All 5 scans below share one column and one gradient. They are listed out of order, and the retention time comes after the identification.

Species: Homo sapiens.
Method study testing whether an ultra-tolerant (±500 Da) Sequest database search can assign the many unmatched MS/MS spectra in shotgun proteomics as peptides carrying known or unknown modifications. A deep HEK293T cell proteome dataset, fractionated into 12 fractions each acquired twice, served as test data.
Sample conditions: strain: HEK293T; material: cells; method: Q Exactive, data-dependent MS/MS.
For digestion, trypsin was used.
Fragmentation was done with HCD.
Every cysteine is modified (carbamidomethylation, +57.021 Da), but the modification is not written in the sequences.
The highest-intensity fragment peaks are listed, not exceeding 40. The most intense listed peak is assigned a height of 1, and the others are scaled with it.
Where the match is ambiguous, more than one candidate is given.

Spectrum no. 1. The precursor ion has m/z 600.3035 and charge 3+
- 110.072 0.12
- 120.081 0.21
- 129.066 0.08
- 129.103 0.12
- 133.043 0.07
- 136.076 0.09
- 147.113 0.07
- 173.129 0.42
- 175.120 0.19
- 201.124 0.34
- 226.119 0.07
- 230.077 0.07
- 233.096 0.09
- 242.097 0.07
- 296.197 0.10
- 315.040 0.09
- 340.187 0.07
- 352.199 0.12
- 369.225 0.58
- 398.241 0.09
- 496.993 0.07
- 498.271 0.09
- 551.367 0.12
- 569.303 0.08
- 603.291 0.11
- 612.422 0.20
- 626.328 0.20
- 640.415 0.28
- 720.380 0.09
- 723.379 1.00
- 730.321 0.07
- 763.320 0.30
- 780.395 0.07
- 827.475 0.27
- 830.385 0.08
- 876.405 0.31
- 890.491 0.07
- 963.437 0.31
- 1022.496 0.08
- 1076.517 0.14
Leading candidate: LSLCFRPSDPGAEPPR
Conf.: 99%
Matched peaks:
y7: 723.379
y3: 369.225
a2: 173.129
b2: 201.124
imm. F: 120.081
y6: 626.328
y1: 175.120
b9: 1076.517
y3-NH3: 352.199
b5-H2O: 603.291
b3-H2O: 296.197
y4: 498.271
y5: 569.303
y10: 1022.496
int. GA: 129.066
imm. C(cam): 133.043
int. PGA: 226.119
RT (min): 130.9

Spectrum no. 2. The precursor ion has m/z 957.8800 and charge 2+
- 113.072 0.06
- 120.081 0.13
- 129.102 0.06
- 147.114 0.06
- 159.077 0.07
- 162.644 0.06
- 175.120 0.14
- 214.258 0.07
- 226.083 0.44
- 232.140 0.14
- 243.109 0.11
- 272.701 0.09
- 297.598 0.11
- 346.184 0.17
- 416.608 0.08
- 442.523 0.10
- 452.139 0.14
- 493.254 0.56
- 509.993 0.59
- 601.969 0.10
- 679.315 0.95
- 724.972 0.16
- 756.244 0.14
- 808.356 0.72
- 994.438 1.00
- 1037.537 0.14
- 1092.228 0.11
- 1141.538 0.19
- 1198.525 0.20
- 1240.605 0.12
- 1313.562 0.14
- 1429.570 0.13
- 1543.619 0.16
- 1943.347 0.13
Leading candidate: ENQDDDGFWEGEFNGR
Conf.: 99%
Matched peaks:
y8: 994.438
y6: 679.315
y7: 808.356
y4: 493.254
b2-H2O: 226.083
y10: 1198.525
y3: 346.184
y13: 1543.619
y1: 175.120
y11: 1313.562
y2: 232.140
b7-H2O: 756.244
imm. F: 120.081
int. NQ: 243.109
RT (min): 162.8

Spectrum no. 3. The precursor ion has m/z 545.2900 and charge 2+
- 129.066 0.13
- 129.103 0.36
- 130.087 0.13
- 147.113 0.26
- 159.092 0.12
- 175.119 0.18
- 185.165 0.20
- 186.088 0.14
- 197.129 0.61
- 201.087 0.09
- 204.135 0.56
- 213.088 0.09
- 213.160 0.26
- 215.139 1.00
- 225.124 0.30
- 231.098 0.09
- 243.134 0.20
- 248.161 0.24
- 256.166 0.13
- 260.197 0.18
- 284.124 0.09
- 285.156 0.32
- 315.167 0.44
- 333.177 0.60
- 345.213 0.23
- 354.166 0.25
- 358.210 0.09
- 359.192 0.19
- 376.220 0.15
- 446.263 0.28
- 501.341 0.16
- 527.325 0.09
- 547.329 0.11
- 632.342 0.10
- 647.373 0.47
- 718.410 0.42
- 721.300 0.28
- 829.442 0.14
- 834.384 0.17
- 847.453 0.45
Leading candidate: EIEATGLQTK
Conf.: 90%
Matched peaks:
a2: 215.139
y6: 647.373
y8: 847.453
y7: 718.410
y1-H2O: 129.103
b2-H2O: 225.124
y1: 147.113
b3-H2O: 354.166
y2: 248.161
b2: 243.134
y3-NH3: 359.192
y3: 376.220
y8-H2O: 829.442
y1-NH3: 130.087
y3-H2O: 358.210
int. EA: 201.087
RT (min): 54.5

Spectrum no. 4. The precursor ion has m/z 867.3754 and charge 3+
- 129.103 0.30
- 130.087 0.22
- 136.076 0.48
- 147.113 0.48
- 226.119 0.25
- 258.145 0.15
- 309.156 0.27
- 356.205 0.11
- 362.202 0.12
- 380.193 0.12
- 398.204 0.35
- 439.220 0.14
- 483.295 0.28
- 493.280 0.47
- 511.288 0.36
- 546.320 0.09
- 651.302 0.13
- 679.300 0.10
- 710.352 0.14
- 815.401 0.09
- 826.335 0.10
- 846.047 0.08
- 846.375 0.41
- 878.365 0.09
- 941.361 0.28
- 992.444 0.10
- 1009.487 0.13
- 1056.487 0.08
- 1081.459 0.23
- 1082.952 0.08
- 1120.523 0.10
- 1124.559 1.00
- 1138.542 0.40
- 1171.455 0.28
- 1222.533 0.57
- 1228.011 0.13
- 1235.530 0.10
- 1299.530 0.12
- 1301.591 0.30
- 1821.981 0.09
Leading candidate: RAQCYM[Oxidation]DTEQYEEAVRDYEK
Conf.: 99%
Matched peaks:
imm. Y: 136.076
y1: 147.113
y9: 1138.542
y10: 1301.591
y1-H2O: 129.103
b7: 941.361
b9: 1171.455
b17 2+: 1081.459
y1-NH3: 130.087
y2-H2O: 258.145
y3: 439.220
y5: 710.352
y10 2+: 651.302
y8: 1009.487
b3: 356.205
b5: 679.300
y9-H2O: 1120.523
b6: 826.335
p-CH4SO 3+: 846.047
RT (min): 116.0

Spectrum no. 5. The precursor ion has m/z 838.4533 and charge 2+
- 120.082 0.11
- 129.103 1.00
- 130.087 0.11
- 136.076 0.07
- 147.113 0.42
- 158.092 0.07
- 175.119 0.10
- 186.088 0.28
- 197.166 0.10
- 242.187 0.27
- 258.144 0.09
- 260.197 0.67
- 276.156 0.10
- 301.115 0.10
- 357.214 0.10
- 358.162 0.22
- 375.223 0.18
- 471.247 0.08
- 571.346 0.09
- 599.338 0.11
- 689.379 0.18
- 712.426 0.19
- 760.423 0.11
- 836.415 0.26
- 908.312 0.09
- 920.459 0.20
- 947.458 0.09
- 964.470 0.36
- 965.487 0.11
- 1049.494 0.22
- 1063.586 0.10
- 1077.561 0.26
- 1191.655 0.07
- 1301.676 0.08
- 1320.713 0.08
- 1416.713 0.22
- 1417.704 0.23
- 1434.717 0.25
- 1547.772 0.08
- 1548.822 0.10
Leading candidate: KLDELIQSCTLDLK
Conf.: 99%
Matched peaks:
y1-H2O: 129.103
y2: 260.197
y1: 147.113
y8: 964.470
b2: 242.187
y9: 1077.561
y7: 836.415
y12: 1434.717
y12-NH3: 1417.704
int. LDE: 358.162
b12: 1416.713
b6: 712.426
y3: 375.223
b5: 599.338
y1-NH3: 130.087
b3: 357.214
y5-H2O: 571.346
y8-NH3: 947.458
int. LDEL: 471.247
b11: 1301.676
RT (min): 157.0